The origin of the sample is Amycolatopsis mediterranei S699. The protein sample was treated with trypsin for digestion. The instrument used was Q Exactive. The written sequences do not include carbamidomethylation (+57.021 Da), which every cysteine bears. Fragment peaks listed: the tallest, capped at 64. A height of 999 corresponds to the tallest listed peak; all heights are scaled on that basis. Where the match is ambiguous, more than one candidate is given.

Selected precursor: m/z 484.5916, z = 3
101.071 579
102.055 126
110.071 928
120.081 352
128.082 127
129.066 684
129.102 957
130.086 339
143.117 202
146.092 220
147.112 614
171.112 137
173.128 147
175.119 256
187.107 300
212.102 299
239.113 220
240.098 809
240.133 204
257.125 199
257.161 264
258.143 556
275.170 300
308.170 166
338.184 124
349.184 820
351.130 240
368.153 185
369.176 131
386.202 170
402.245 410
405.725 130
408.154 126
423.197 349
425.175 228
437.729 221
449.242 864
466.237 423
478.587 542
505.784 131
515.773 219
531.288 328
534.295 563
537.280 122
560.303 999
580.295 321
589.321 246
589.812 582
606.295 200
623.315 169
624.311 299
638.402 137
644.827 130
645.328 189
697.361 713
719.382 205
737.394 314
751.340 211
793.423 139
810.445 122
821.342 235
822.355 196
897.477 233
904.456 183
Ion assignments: y1 at 147.112; y2 at 275.170; y5 at 560.303; y6 at 697.361; y6++ at 349.184; y7 at 810.445; y7++ at 405.725; y8 at 897.477; y8++ at 449.242; y9++ at 505.784; y10++ at 534.295; b2 at 257.125; y1-H2O at 129.102; y1-NH3 at 130.086; y2-H2O at 257.161; y2-NH3 at 258.143; y3-H2O at 386.202; y7-NH3 at 793.423; y11-H2O++ at 589.321; y11-NH3++ at 589.812; b2-H2O at 239.113; b2-NH3 at 240.098; b3-NH3 at 368.153; b4-NH3 at 425.175; b5-H2O at 537.280; b6-H2O at 624.311; b7-H2O at 737.394; b8-H2O++ at 437.729; b9-H2O++ at 466.237; b10-H2O++ at 515.773; b11-H2O++ at 580.295; a1 at 101.071; p-H2O+++ at 478.587; int GL-CO at 143.117; int GL at 171.112; int LHG at 308.170; int SLH at 338.184; int HGVE at 423.197; immonium E at 102.055; immonium H at 110.071
Plausible peptides:
#1 QQQGLSLHGVEQK | 0.99
Mods: none
Chemical formula: C61H102N20O21
Monoisotopic mass: 1450.7528 Da
Bonds covered: 9 of 12
Protein match: XRE family transcriptional regulator (RAM_13950, A0A9R0U857)
Organism: Amycolatopsis mediterranei
Observed mass: 1450.753 Da
Order not shown by the fragments: G9-E11